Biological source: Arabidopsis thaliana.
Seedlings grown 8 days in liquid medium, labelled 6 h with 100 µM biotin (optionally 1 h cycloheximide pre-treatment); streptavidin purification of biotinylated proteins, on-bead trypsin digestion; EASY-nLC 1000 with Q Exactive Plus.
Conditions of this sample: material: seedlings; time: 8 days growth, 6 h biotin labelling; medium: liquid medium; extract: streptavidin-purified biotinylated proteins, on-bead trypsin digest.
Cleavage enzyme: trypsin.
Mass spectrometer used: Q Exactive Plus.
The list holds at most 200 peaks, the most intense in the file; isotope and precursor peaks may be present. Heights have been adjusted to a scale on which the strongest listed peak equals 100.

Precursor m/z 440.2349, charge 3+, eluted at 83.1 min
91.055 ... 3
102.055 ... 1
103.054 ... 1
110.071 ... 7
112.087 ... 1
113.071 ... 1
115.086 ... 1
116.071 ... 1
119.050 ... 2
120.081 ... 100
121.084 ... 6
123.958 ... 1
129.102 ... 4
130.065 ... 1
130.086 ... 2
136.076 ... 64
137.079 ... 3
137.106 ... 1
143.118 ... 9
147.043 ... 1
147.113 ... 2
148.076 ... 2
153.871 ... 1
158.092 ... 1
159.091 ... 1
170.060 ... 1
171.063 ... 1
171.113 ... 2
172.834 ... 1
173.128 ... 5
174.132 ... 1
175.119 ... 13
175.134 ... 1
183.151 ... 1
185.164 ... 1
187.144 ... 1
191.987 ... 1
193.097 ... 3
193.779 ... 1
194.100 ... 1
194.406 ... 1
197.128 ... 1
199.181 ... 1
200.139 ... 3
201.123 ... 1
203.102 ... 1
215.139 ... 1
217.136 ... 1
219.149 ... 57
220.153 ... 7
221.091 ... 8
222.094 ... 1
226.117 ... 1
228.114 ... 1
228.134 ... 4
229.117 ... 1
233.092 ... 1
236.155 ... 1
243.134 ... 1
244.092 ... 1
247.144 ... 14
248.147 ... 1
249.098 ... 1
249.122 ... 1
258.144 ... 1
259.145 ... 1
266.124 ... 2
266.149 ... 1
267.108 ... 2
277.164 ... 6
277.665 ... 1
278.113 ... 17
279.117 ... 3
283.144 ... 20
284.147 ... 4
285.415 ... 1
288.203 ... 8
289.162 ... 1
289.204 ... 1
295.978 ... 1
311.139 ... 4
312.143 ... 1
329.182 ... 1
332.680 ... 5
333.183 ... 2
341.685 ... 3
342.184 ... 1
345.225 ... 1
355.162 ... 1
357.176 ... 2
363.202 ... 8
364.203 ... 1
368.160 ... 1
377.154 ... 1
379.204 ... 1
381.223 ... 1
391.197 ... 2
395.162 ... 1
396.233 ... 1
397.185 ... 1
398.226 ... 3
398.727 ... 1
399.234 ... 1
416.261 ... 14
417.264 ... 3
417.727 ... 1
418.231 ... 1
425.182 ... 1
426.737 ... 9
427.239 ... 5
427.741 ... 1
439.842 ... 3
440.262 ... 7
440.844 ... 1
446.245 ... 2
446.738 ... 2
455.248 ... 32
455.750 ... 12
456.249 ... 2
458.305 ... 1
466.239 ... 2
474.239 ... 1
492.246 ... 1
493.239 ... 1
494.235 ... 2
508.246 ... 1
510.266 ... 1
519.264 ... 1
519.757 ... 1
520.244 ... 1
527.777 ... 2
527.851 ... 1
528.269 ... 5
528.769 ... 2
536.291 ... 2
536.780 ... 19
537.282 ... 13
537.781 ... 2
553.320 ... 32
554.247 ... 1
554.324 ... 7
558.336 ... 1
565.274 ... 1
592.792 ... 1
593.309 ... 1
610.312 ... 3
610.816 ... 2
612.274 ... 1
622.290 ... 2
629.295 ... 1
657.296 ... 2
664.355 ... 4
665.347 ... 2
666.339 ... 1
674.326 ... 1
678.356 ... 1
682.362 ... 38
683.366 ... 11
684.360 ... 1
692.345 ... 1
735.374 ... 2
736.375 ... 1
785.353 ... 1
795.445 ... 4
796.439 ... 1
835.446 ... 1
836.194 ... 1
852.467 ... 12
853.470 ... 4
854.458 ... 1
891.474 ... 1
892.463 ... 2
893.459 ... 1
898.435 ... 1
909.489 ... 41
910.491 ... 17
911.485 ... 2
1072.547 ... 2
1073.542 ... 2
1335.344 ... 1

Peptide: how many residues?
Residues: 11.

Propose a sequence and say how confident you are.
VFYGGIEHQLR - 0.99

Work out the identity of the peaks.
{"175.119": "y1", "288.203": "y2", "416.261": "y3", "553.320": "y4", "277.164": "y4 2+", "682.362": "y5", "341.685": "y5 2+", "795.445": "y6", "398.226": "y6 2+", "852.467": "y7", "426.737": "y7 2+", "909.489": "y8", "455.248": "y8 2+", "1072.547": "y9", "536.780": "y9 2+", "610.312": "y10 2+", "247.144": "b2", "158.092": "y1-NH3", "536.291": "y4-NH3", "664.355": "y5-H2O", "332.680": "y5-H2O 2+", "835.446": "y7-NH3", "891.474": "y8-H2O", "892.463": "y8-NH3", "446.245": "y8-H2O 2+", "446.738": "y8-NH3 2+", "527.777": "y9-H2O 2+", "528.269": "y9-NH3 2+", "219.149": "a2", "143.118": "int(GI-CO)", "171.113": "int(GI)", "193.097": "int(YG-CO)", "215.139": "int(IE-CO)", "221.091": "int(YG)", "228.134": "int(GGI)", "243.134": "int(IE)", "249.098": "int(EH-H2O)", "266.124": "int(HQ)", "267.108": "int(EH)", "278.113": "int(YGG)", "283.144": "int(FY-CO)", "311.139": "int(FY)", "357.176": "int(GGIE)", "368.160": "int(FYG)", "391.197": "int(YGGI)", "425.182": "int(FYGG)", "102.055": "Imm-E", "110.071": "Imm-H", "112.087": "Imm-R-NH3", "120.081": "Imm-F", "136.076": "Imm-Y", "121.084": "Imm-F isotope", "137.079": "Imm-Y isotope", "194.100": "int(YG-CO) isotope", "220.153": "a2 isotope", "222.094": "int(YG) isotope", "248.147": "b2 isotope", "277.665": "y4 2+ isotope", "279.117": "int(YGG) isotope", "284.147": "int(FY-CO) isotope", "289.204": "y2 isotope", "312.143": "int(FY) isotope", "333.183": "y5-H2O 2+ isotope", "342.184": "y5 2+ isotope", "398.727": "y6 2+ isotope", "417.264": "y3 isotope", "427.239": "y7 2+ isotope", "427.741": "y7 2+ 2nd isotope", "455.750": "y8 2+ isotope", "456.249": "y8 2+ 2nd isotope", "528.769": "y9-NH3 2+ isotope", "537.282": "y9 2+ isotope", "537.781": "y9 2+ 2nd isotope", "554.324": "y4 isotope", "610.816": "y10 2+ isotope", "683.366": "y5 isotope", "853.470": "y7 isotope", "893.459": "y8-NH3 isotope", "910.491": "y8 isotope", "1073.542": "y9 isotope"}